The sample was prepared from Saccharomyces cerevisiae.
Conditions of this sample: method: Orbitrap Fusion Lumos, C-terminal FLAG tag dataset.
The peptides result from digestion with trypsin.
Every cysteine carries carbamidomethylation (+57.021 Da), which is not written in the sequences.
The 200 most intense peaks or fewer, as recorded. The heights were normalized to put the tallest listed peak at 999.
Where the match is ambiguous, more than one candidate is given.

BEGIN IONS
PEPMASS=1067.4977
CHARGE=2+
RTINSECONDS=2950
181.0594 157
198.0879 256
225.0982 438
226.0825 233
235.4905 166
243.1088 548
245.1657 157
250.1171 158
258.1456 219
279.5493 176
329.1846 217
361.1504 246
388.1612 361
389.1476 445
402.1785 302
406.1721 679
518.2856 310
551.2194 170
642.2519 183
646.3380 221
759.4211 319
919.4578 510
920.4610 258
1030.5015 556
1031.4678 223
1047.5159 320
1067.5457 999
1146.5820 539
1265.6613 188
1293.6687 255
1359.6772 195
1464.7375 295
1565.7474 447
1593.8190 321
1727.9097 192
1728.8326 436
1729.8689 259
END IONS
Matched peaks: y4 (518.2856), y5 (646.3380), y6 (759.4211), y7 (919.4578), y8 (1047.5159), y9 (1146.5820), y10 (1293.6687), y12 (1464.7375), y13 (1565.7474), y14 (1728.8326), b2 (243.1088), b3 (406.1721), y2-H2O (258.1456), y8-NH3 (1030.5015), b2-H2O (225.0982), b2-NH3 (226.0825), b3-H2O (388.1612), b3-NH3 (389.1476), b4-H2O (551.2194), internal-QCL (402.1785), y7 isotope (920.4610)
Possible identities:
1) QNYYTGNFVQCLQEIEK - 99%
Monoisotopic mass: 2132.9837 Da; Mass error: -1.3 ppm; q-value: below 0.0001; Organism: Saccharomyces cerevisiae; Measured neutral mass: 2132.981 Da